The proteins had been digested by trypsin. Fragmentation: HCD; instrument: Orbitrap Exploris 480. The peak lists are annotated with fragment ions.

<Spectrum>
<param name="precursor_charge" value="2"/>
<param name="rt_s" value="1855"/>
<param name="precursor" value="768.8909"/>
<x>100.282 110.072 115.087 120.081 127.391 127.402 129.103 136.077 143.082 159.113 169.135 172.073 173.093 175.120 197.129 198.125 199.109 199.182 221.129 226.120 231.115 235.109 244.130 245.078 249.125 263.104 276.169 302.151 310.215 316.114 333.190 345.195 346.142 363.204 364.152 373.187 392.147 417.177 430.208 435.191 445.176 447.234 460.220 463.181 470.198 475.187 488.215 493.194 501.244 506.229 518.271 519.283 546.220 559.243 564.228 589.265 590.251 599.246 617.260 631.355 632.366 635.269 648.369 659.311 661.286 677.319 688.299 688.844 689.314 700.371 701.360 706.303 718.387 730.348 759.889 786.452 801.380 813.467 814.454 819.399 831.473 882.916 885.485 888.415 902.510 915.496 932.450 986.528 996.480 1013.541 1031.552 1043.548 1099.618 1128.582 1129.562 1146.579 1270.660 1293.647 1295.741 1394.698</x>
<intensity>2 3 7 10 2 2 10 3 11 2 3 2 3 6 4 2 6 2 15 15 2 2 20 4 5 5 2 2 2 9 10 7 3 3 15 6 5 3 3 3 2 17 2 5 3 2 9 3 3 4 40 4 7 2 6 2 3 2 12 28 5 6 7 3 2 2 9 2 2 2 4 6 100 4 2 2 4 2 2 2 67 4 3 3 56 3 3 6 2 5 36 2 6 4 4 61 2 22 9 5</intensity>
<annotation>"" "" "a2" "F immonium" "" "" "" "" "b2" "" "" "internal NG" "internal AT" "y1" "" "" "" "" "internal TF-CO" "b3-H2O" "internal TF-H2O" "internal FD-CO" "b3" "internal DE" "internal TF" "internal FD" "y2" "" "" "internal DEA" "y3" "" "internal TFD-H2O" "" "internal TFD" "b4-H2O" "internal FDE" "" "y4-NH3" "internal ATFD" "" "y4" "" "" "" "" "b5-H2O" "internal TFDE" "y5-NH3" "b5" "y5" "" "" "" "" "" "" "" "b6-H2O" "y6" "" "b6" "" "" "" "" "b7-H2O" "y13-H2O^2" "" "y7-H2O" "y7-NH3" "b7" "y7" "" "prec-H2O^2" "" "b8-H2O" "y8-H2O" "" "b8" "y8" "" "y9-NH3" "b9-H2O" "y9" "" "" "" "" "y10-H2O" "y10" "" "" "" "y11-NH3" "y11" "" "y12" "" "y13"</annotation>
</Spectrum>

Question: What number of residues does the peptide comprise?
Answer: A total of 15 residues.

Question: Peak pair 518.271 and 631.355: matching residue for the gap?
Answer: That is a gap of 113.084, so it matches leucine or isoleucine (L/I) (residue mass 113.084).

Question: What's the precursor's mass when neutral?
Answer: Result 1535.767 Da; calc: (m/z − 1.00728) × 2.

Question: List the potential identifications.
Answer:
1. AATFDEALSIANGTR (prob. 99%)
Apparently also in the isolation window: KIPVLAEAQEVIAR, charge 2, m/z 768.96; its peaks: y7 at 786.452, y8 at 915.496, y9 at 986.528, y10 at 1099.618, y12 at 1295.741